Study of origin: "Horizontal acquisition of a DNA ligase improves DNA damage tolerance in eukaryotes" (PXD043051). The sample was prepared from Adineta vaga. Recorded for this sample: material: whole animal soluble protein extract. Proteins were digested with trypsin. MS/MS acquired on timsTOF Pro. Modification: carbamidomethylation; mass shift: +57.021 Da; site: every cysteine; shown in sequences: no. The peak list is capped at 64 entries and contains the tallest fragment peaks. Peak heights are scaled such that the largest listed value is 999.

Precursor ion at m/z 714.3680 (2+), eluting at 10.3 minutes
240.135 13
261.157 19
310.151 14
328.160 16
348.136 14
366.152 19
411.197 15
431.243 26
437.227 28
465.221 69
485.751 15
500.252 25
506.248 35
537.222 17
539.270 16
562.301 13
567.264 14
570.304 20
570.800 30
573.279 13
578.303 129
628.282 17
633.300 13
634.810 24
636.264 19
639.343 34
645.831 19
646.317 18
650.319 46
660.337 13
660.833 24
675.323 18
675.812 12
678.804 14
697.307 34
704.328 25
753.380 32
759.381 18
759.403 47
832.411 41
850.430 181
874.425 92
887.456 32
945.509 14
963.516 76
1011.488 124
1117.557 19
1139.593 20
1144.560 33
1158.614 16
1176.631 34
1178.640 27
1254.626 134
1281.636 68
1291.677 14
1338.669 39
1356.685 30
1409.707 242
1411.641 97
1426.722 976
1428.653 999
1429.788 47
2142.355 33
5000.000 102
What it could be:
1) HNNVIPNAHFHK (confidence 99%)
PTMs: none | Theoretical neutral mass: 1426.7218 Da | Share of listed intensity explained: 17% | Cleavages seen: 10 of 11 | Neutral mass: 1426.721 Da | Residues whose order the peaks leave open: A8-H9
Matched peaks: 431.243 y3, 639.343 y5, 753.380 y6, 850.430 y7, 963.516 y8, 1176.631 y10, 645.831 y11²⁺, 366.152 b3, 465.221 b4, 578.303 b5, 1144.560 b10, 1281.636 b11, 348.136 b3-H2O, 437.227 a4